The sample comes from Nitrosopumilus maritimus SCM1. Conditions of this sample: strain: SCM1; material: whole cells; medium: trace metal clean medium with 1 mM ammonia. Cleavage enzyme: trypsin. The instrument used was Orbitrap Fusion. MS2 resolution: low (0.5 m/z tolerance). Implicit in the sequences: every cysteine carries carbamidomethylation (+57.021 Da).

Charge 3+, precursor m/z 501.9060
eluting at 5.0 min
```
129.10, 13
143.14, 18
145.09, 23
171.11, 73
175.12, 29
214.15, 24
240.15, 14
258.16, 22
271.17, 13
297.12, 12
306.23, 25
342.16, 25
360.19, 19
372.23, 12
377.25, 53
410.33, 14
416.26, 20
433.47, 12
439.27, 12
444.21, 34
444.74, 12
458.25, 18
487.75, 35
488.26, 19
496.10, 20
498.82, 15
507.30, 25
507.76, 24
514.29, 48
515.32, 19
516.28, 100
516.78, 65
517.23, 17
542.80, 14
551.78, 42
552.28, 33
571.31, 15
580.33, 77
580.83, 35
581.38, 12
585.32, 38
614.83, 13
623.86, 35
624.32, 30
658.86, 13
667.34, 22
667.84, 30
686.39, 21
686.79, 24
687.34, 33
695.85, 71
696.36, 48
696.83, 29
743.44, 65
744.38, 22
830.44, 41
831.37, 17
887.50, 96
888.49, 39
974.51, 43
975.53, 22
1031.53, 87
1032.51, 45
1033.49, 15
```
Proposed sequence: IGSSGAGSGSGTAHAMR, firm
Modified residues: none
Molecular formula: C58H98N22O23S
Error: +4.4 ppm
Matched intensity: 66%
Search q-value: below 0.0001
Protein match: Putative [LysW]-L-2-aminoadipate/[LysW]-L-glutamate phosphate reductase (lysY, A9A1K6)
Protein positions: 178-194
Precursor neutral mass: 1502.696 Da
Labelled peaks: 175.12 is y1+, 306.23 is y2+, 377.25 is y3+, 514.29 is y4+, 585.32 is y5+, 686.39 is y6+, 743.44 is y7+, 830.44 is y8+, 887.50 is y9+, 444.21 is y9++, 974.51 is y10+, 487.75 is y10++, 1031.53 is y11+, 516.28 is y11++, 551.78 is y12++, 580.33 is y13++, 623.86 is y14++, 667.34 is y15++, 695.85 is y16++, 171.11 is b2+, 258.16 is b3+, 360.19 is y3-NH3+, 507.30 is y11-H2O++, 542.80 is y12-H2O++, 614.83 is y14-H2O++, 240.15 is b3-H2O+, 143.14 is a2+, 372.23 is y7++ or b10-H2O++, 515.32 is y4+ M+1, 744.38 is y7+ M+1, 831.37 is y8+ M+1, 888.49 is y9+ M+1, 975.53 is y10+ M+1, 1032.51 is y11+ M+1